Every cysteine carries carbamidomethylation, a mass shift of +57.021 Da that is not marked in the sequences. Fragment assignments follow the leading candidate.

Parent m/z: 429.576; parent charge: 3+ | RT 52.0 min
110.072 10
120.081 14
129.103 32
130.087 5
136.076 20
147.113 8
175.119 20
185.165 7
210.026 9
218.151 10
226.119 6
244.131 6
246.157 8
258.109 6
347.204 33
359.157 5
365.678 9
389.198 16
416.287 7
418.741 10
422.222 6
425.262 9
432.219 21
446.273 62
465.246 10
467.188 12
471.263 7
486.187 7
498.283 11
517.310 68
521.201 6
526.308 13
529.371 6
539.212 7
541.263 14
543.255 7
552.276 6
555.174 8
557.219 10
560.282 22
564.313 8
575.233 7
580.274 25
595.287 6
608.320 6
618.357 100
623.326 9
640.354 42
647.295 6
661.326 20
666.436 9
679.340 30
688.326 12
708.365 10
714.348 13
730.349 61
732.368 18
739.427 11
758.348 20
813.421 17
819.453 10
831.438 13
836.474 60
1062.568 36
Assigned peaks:
ion	m/z
y(1)	147.11
y(2)	218.15
y(4)	416.29
y(5)	529.37
y(6)	666.44
y(9)++	498.28
b(6)	758.35
y(1)-H2O	129.10
y(1)-NH3	130.09
a(6)	730.35
imm. H	110.07
imm. Y	136.08
Candidates, best first:
1. YKDVDHLVVAK	0.90
PTMs: none | Molecular formula: C59H95N15O17 | Monoisotopic mass: 1285.7030 Da | Explained intensity: 18% | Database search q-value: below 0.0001 | Order taken from the database: Y1-K2, D3-D5
Probably mixed in: LVSGVVATQGEAR (3+), giving y(1) 175.12, y(2) 246.16, y(4) 432.22, y(5) 560.28, y(6) 661.33, y(7) 732.37, y(8) 831.44

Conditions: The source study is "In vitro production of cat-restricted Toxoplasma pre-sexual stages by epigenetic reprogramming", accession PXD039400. Organisms in this study: Homo sapiens and Toxoplasma gondii RH. Recorded for this sample: strain: RH AP2XII-1 mAID / AP2XI-2 mAID; material: infected human foreskin fibroblast cells; genotype: AP2XII-1 and AP2XI-2 conditional double knockdown (auxin-inducible degron); treatment: indole-3-acetic acid (AP2 depletion); time: 48 h; medium: DMEM with 10% fetal bovine serum. Cleaved with trypsin. Data were collected on Q Exactive HF.